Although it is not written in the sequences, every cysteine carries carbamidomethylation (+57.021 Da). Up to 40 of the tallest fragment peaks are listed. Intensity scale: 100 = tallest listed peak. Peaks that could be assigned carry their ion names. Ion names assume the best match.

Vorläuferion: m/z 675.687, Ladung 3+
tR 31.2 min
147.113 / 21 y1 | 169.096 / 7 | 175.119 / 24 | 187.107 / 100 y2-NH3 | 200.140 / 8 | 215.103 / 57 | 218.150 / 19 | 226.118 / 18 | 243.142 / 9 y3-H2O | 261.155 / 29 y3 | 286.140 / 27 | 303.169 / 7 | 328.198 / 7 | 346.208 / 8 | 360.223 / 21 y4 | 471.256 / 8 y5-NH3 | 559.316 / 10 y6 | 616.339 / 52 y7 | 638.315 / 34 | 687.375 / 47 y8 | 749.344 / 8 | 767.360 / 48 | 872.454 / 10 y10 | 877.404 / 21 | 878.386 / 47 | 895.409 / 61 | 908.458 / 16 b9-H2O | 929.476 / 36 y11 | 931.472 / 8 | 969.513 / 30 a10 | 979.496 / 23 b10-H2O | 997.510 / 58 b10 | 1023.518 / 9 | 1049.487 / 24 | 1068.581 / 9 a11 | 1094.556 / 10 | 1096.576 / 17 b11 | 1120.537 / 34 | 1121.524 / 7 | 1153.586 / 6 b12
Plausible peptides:
  ESLNRPTAGAVGGQAGAQVGGK | fairly high
Molecular formula: C83H141N29O30 | Matched intensity: 50% | Cleavages seen: 9 of 21 | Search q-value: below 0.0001 | From protein: Tyrosine-protein kinase (DPMN_084088, A0A9D3YB46) | Protein positions: 317-338 | Residues the ladder does not order: E1-A10, G13-Q14, A17-Q18

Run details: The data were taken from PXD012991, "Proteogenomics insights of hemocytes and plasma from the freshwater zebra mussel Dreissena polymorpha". Taxon: Dreissena polymorpha. Digest: trypsin. Acquisition instrument: Q Exactive.